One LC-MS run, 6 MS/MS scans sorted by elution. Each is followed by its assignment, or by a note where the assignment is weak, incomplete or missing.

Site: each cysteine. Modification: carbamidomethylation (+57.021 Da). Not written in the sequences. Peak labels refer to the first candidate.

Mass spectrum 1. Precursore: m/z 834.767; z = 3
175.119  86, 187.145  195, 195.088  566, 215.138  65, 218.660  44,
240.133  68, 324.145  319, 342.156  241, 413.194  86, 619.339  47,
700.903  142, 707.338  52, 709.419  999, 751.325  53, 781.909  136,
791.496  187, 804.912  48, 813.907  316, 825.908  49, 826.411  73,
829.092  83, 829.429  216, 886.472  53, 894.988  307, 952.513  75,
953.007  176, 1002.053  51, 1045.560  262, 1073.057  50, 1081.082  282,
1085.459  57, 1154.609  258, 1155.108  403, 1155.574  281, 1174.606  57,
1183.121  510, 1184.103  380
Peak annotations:
175.119 y1
195.088 b2
324.145 b3-H2O
342.156 b3
413.194 b4
700.903 y12-NH3^2+
709.419 y12^2+
825.908 b15^2+
826.411 b15^2+ iso1
829.092 precursor-NH3^3+
829.429 precursor-NH3^3+ iso1
886.472 y15-NH3^2+
894.988 y15^2+
952.513 y16^2+
1002.053 y17^2+
1045.560 y18^2+
1081.082 y19^2+
1085.459 b10
1154.609 y20^2+
1155.108 y20^2+ iso1
1155.574 b21-H2O^2+
1174.606 y21-NH3^2+
1183.121 y21^2+
Top candidate: HGFASVDQNEPPSRKE[Methyl]PVQLPR (prob. 25%) or HGFASVDQNEPPSR[Methyl]KEPVQLPR (prob. 10%)

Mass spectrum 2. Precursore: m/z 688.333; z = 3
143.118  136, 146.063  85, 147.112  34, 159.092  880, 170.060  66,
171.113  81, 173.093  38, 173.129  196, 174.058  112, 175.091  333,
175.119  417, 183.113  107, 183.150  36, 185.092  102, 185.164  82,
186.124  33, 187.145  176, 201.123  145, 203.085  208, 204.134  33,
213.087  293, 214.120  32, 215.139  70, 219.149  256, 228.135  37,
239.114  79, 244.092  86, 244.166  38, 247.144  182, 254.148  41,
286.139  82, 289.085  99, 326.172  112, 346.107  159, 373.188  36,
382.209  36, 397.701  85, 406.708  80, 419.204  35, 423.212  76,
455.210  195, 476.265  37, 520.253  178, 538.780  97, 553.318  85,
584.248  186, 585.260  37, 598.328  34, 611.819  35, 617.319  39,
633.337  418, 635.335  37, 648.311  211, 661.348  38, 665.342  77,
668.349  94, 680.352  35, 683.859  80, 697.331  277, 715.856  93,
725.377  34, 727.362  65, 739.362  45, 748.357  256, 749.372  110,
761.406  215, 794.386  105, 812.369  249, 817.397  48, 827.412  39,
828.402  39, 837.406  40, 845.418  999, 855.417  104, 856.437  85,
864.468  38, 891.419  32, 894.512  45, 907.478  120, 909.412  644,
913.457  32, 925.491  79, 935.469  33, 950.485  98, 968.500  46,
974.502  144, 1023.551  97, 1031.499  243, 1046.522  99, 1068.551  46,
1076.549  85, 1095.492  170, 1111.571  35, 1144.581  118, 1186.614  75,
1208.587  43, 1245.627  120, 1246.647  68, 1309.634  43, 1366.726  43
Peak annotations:
159.092 Imm-W
175.091 a2
175.119 y1
203.085 b2
326.172 internal PDL
419.204 b8-H2O^2+
423.212 y7-CH4SO^2+
455.210 y7^2+
520.253 y4-CH4SO
584.248 y4
617.319 b6
633.337 y5-CH4SO
697.331 y5
812.369 y6
837.406 b8-H2O
845.418 y7-CH4SO
855.417 b8
891.419 y7-H2O
909.412 y7
950.485 b9-H2O
968.500 b9
1031.499 y8-CH4SO
1095.492 y8
1144.581 y9-CH4SO
1208.587 y9
1245.627 y10-CH4SO
1309.634 y10
Top candidate: MATK[Carbamyl]AAHTLWPDLFM[Oxidation]DR (prob. 85%)
Bond coverage: 10 of 16
Residues the ladder does not order: M1-A2, T3-A6, F14-D16

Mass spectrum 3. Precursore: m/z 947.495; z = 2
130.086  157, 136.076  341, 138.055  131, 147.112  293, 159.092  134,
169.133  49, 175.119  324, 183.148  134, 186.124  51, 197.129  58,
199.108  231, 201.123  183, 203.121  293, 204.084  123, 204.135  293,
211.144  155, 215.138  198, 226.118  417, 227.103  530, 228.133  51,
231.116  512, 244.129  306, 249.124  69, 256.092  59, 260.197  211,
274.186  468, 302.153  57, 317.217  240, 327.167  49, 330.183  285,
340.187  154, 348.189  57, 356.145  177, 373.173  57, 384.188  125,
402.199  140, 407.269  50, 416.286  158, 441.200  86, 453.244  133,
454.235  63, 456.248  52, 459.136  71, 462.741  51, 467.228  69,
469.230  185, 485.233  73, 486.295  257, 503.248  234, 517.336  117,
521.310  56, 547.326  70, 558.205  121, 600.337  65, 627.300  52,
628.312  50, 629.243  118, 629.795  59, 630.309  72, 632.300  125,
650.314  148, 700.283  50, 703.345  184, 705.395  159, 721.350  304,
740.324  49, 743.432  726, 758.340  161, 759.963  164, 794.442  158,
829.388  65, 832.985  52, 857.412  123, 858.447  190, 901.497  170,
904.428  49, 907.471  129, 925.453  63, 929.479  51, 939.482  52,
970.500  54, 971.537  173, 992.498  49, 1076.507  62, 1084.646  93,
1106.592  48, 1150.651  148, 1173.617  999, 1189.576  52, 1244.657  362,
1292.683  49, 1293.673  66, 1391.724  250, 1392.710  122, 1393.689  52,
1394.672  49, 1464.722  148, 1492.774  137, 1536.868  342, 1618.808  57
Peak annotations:
130.086 y1-NH3
136.076 Imm-Y
147.112 y1
203.121 a2
231.116 b2
260.197 y2
330.183 b3
486.295 y4
600.337 y5
901.497 y8
1393.689 y12
1464.722 y13
Top candidate: MVVVADDYVSTLNPELK with an M+1 precursor (prob. 95%)
Bond coverage: 9 of 16
Residues the ladder does not order: M1-V2, D6-V9, S10-L12, P14-E15
Probable second peptide in the scan: GTDKTFAPEEISAMVLGK [z=2] - y2 204.135, y3 317.217, b4 402.199, y4 416.286, b5 503.248, y5 547.326, b6 650.314, y7 705.395, b7 721.350, y11 1173.617, b11 1189.576, y12 1244.657, y13 1391.724, y14 1492.774

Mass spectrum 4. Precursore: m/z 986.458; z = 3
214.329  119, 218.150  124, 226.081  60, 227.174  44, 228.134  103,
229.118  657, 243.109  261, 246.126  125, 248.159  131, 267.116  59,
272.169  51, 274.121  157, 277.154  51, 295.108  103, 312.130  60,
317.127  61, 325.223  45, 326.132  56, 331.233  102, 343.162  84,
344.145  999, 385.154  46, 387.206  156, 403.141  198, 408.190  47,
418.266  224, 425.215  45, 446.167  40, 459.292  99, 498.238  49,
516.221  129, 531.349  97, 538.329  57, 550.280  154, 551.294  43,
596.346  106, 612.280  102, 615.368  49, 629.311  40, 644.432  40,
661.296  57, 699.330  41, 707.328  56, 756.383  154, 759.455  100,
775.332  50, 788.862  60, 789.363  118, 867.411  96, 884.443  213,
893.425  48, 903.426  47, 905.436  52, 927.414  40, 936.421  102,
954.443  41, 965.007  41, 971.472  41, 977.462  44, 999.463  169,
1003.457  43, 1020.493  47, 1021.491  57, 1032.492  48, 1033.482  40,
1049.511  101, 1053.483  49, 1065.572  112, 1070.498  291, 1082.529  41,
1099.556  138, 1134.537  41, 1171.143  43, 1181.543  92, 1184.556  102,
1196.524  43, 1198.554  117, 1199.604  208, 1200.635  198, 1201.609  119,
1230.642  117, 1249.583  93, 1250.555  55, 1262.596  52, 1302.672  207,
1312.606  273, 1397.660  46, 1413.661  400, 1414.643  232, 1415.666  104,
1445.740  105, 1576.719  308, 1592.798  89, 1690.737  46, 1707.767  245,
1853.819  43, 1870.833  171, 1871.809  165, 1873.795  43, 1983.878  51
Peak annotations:
218.150 y2
227.174 internal LL
228.134 internal IN
229.118 b2
243.109 internal NQ
246.126 internal CL-CO
267.116 internal YM-CO
274.121 internal CL
277.154 internal LY
295.108 internal YM
326.132 b3-H2O
331.233 y3
343.162 internal DIN
344.145 b3
387.206 internal CLL
403.141 internal NQC
459.292 y4
516.221 internal INQC
596.346 y5
699.330 b6
707.328 y12^2+
756.383 y6
788.862 y13^2+
789.363 y13^2+ iso1
867.411 y7-NH3
884.443 y7
927.414 y15-NH3^2+
954.443 b8-H2O
999.463 y8
1053.483 y9-NH3
1070.498 y9
1181.543 y10-NH3
1198.554 y10
1312.606 y11
1413.661 y12
1576.719 y13
1690.737 y14-NH3
1707.767 y14
1853.819 y15-NH3
1870.833 y15
1983.878 y16
Top candidate: DIDINQCLLYMYTNQADQCHQLAK with an M+2 precursor (prob. 95%)
Bond coverage: 18 of 23
Residues the ladder does not order: D1-I2, I4-Q6, C7-L8, A23-K24

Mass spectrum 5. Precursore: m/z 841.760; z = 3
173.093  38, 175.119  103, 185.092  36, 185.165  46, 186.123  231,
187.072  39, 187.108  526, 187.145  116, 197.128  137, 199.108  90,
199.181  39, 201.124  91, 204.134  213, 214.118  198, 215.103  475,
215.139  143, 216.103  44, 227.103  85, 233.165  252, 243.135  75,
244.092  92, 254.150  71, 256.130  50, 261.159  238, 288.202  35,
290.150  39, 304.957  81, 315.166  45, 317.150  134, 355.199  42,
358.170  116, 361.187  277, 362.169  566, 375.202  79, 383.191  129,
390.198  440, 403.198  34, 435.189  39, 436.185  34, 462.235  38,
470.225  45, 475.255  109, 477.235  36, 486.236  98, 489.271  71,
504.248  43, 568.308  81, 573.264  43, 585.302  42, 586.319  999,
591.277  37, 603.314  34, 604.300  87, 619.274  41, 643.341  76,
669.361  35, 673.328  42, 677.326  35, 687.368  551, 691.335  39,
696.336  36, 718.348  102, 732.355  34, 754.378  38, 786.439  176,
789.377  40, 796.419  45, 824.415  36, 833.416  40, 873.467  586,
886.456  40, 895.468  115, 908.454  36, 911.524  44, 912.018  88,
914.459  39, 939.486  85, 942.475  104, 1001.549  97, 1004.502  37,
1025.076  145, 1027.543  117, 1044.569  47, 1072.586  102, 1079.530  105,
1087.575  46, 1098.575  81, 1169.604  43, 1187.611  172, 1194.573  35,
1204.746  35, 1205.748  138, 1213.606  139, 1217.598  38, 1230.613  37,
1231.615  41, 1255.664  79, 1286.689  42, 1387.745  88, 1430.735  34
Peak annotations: no assignments
Top candidate: unknown

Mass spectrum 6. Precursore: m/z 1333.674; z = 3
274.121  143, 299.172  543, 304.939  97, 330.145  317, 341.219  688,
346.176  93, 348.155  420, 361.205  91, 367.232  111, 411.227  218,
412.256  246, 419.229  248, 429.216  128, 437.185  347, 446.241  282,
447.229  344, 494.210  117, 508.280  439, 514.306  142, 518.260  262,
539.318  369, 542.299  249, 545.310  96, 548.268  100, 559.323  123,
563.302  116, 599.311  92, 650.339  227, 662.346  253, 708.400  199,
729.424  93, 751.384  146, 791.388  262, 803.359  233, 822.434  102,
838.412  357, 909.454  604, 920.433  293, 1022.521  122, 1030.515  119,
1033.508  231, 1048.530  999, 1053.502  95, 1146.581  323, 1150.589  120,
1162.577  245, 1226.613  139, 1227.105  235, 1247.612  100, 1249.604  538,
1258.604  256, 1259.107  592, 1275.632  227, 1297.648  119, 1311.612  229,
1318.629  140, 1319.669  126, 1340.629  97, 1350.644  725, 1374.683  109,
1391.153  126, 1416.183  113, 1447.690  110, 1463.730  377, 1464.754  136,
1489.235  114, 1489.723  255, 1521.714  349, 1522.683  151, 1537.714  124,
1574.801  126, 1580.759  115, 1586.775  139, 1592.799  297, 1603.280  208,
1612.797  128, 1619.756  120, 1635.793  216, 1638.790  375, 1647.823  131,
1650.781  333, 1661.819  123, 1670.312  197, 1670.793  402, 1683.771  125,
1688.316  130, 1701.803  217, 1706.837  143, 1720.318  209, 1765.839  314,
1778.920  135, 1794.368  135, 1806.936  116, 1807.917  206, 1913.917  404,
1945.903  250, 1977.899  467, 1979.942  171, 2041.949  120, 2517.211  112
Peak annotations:
299.172 internal NLA
341.219 b3
412.256 b4
446.241 internal NLAF
539.318 internal PALEK
542.299 b5-NH3
559.323 b5
662.346 y5
729.424 b7
791.388 y6
920.433 y7
1033.508 y8
1053.502 y17^2+
1146.581 y9
1226.613 y21-CH4SO^2+
1227.105 y21-CH4SO^2+ iso1
1249.604 y21-H2O^2+
1258.604 y21^2+
1259.107 y21^2+ iso1
1275.632 y10
1464.754 b13-H2O
1521.714 y25^2+
1638.790 y28-CH4SO^2+
1650.781 y13
1661.819 y28-H2O^2+
1670.793 y28^2+
1688.316 y29-CH4SO^2+
1720.318 y29^2+
1765.839 y14
1977.899 y16
Top candidate: LNLAFVANLFN[Deamidated]TYPALEKPDDM[Oxidation]EVELIEETREEK with an M+1 precursor (prob. 50%) or LNLAFVAN[Deamidated]LFNTYPALEKPDDM[Oxidation]EVELIEETREEK with an M+1 precursor (prob. 30%) or LNLAFVANLFNTYPALEKPDDM[Oxidation]EVELIEETREEK with an M+2 precursor (prob. 10%)

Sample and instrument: Taxon: Dreissena polymorpha. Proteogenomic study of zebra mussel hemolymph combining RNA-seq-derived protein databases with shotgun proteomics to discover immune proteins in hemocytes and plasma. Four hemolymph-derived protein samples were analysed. Proteolytic enzyme: trypsin. Mass spectrometer used: Q Exactive.